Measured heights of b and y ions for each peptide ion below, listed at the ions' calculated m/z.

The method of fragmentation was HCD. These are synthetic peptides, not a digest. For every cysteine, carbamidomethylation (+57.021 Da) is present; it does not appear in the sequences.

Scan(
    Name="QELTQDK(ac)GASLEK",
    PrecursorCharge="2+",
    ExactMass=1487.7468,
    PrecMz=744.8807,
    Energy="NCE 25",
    mz=np.array([147.113, 258.108, 276.155, 371.193, 389.239, 476.271, 509.264, 547.309, 559.788, 604.330, 616.330, 715.326, 774.436, 889.463, 1017.521, 1118.569, 1231.653]),
    rel=np.array([26, 64, 23, 37, 10, 38, 27, 9, 81, 68, 30, 9, 51, 95, 81, 100, 75]),
    assignment=["y1+", "b2+", "y2+", "b3+", "y3+", "y4+", "y9++", "y5+", "y10++", "y6+", "y11++", "b6+", "y7+", "y8+", "y9+", "y10+", "y11+"]
)

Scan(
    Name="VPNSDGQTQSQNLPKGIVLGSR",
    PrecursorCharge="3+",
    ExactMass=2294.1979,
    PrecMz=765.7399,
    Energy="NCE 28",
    mz=np.array([175.119, 197.128, 311.171, 319.172, 463.793, 513.230, 644.409, 684.902, 701.430, 748.931, 799.455, 826.405, 863.484, 891.995, 926.578, 949.508, 993.024, 1050.046, 1098.572, 1369.634]),
    rel=np.array([14, 18, 11, 11, 39, 11, 11, 21, 32, 18, 54, 11, 7, 57, 89, 50, 57, 100, 18, 7]),
    assignment=["y1+", "b2+", "b3+", "y3+", "y9++", "b5+", "y6+", "y13++", "y7+", "y14++", "y15++", "b16++", "y16++", "y17++", "y9+", "y18++", "y19++", "y20++", "y21++", "b13+"]
)

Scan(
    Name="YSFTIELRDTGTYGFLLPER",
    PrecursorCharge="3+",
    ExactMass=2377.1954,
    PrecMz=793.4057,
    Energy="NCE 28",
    mz=np.array([175.119, 251.103, 398.171, 401.214, 497.771, 499.219, 514.298, 627.382, 692.841, 762.894, 774.451, 802.883, 819.436, 831.472, 876.417, 883.957, 940.499, 991.023, 994.536, 1064.557, 1108.073, 1152.605, 1226.605, 1384.674]),
    rel=np.array([23, 49, 4, 79, 6, 17, 70, 66, 4, 17, 38, 6, 43, 96, 11, 92, 74, 100, 28, 98, 47, 6, 4, 15]),
    assignment=["y1+", "b2+", "b3+", "y3+", "y8++", "b4+", "y4+", "y5+", "b12++", "y13++", "y6+", "b14++", "y14++", "y7+", "b15++", "y15++", "y16++", "y17++", "y8+", "y18++", "y19++", "y10+", "b10+", "b12+"]
)

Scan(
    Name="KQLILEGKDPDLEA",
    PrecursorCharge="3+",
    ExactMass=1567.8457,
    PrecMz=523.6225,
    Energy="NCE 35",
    mz=np.array([219.098, 257.161, 332.182, 370.245, 483.329, 513.303, 544.261, 561.830, 596.413, 619.343, 675.885, 725.456, 740.406, 782.477, 844.405, 910.572, 973.447, 1025.599]),
    rel=np.array([14, 18, 3, 38, 69, 29, 6, 8, 32, 100, 32, 15, 3, 6, 5, 6, 2, 12]),
    assignment=["y2+", "b2+", "y3+", "b3+", "b4+", "b9++", "y5+", "b10++", "b5+", "b11++", "b12++", "b6+", "b13++", "b7+", "y8+", "b8+", "y9+", "b9+"]
)